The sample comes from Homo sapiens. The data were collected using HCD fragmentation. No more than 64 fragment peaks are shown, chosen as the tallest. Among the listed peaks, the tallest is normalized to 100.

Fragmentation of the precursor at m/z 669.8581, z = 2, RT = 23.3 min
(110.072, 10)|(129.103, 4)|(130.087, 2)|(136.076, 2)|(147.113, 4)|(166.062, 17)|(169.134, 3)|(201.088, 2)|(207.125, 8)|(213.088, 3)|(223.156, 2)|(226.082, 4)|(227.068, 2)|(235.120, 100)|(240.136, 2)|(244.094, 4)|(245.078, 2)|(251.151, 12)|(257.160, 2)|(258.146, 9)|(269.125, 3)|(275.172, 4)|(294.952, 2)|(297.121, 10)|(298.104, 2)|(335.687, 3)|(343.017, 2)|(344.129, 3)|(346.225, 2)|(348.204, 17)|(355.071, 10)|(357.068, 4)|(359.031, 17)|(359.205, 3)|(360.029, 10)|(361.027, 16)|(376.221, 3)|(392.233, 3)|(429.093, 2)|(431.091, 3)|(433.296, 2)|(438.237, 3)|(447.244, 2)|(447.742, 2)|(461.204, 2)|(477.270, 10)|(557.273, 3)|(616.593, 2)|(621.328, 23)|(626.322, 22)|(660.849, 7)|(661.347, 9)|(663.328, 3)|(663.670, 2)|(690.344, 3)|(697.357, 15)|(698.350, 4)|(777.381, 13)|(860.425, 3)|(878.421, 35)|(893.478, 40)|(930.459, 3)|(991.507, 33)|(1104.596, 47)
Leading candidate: PHLLTNGETTQK
Probability correct: 0.99
Modifications: none
Elemental formula: C57H95N17O20
Calculated monoisotopic mass: 1337.6939 Da
Precursor mass error: +5.8 ppm
Explained intensity: 59%
Species: Homo sapiens
Precursor neutral mass: 1337.702 Da
Order not shown by the fragments: G7-E8
Identified fragments: b(2) (235.120), y(10) (1104.596), y(8) (878.421), y(9) (991.507), y(11)++ (621.328), b(3) (348.204), y(7) (777.381), int(HL) (251.151), imm H (110.072), y(4) (477.270), y(2)-NH3 (258.146), p-NH3++ (661.347), a(2) (207.125), p-H2O++ (660.849), y(1)-H2O (129.103), y(2) (275.172), y(1) (147.113), y(6) (663.328), y(3) (376.221), y(2)-H2O (257.160), y(1)-NH3 (130.087), int(HL-CO) (223.156)